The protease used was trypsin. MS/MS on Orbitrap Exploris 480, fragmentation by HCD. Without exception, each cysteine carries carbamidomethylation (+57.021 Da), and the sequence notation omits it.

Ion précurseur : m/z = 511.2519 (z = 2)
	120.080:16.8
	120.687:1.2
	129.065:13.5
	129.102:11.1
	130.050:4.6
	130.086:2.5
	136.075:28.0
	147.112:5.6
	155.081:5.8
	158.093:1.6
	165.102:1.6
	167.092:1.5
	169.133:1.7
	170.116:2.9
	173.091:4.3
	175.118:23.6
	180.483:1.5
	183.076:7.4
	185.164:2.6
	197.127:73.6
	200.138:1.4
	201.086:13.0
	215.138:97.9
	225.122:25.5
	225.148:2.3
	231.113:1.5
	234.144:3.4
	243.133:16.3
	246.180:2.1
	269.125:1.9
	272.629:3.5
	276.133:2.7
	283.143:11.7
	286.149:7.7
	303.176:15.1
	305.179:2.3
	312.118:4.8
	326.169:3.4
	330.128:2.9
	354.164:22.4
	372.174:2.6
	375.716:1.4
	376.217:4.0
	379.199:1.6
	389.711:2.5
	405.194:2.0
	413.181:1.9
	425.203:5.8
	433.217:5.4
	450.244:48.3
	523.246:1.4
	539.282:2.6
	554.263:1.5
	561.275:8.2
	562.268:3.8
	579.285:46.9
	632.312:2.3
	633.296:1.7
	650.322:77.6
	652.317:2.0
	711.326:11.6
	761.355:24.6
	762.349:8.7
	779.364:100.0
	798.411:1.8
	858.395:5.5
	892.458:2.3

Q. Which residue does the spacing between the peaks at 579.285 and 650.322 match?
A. Observed 71.037, residue mass 71.037, matched to alanine (A).

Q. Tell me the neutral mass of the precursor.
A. The neutral mass is 1020.489 Da, from (m/z − 1.00728) × 2.

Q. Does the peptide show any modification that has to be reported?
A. No.

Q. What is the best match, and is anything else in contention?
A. EIEAEFQR (0.99)

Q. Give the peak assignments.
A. 779.364 y6, 215.138 a2, 650.322 y5, 450.244 y3, 579.285 y4, 225.122 b2-H2O, 761.355 y6-H2O, 175.118 y1, 354.164 b3-H2O, 120.080 Imm-F, 243.133 b2, 303.176 y2, 201.086 EA internal, 561.275 y4-H2O, 286.149 y2-NH3, 183.076 EA-H2O internal, 425.203 b4-H2O, 433.217 y3-NH3, 312.118 EAE-H2O internal, 173.091 EA-CO internal, 330.128 EAE internal, 276.133 FQ internal, 372.174 b3, 632.312 y5-H2O, 633.296 y5-NH3, 158.093 y1-NH3

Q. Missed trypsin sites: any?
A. There are none.

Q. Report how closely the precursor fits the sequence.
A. Calculated m/z 511.2511 implies an error of +1.6 ppm.

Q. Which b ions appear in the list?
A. b2 and b3.